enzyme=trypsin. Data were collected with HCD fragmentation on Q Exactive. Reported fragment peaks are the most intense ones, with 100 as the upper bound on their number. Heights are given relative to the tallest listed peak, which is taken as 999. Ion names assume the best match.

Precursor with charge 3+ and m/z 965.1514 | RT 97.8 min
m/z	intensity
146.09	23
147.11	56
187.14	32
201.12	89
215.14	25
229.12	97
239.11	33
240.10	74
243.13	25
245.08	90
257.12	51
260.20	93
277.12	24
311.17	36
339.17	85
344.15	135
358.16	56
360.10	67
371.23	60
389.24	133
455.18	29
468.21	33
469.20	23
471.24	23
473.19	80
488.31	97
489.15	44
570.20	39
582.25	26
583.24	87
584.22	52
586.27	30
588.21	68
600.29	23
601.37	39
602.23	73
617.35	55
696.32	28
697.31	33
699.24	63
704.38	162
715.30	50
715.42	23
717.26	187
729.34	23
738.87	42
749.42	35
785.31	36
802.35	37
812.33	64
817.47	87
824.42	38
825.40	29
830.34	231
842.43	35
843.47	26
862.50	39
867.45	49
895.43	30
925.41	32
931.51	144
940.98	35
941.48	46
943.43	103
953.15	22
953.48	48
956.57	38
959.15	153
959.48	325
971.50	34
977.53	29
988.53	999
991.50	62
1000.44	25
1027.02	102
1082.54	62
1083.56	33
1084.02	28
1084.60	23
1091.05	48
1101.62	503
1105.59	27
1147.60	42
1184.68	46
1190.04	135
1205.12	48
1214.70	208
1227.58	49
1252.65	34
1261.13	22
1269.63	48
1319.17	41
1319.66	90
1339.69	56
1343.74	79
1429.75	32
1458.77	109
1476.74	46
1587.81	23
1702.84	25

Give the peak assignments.
749.42: y7; 862.50: y8 +L; 977.53: y9 +D; 1105.59: y10 +Q; 1252.65: y11 +F; 1339.69: y12 +S; 1476.74: y13 +H; 738.87: y13²⁺; 867.45: y16²⁺ +SGI; 940.98: y17²⁺ +F; 991.50: y18²⁺ +T; 1027.02: y19²⁺ +A; 1091.05: y20²⁺ +Q; 1147.60: y21²⁺ +L; 1205.12: y22²⁺ +D; 1269.63: y23²⁺ +E; 1319.17: y24²⁺ +V; 257.12: b2 +QQ; 1082.54: y20-NH3²⁺; 1261.13: y23-NH3²⁺; 239.11: b2-H2O; 240.10: b2-NH3; 339.17: b3-NH3; 468.21: b4-NH3; 582.25: b5-H2O; 583.24: b5-NH3; 696.32: b6-NH3; 895.43: b8-NH3; 959.15: parent-H2O³⁺; 959.48: parent-NH3³⁺; 344.15: internal VED; 358.16: internal EDL; 941.48: y17²⁺ isotope; 1319.66: y24²⁺ isotope

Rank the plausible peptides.
QQVEDLQATFSGIHSFQDLSSSVLTR (prob. 0.99)

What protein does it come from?
Perilipin (PLIN3, Q3SX32), residues 368 to 393.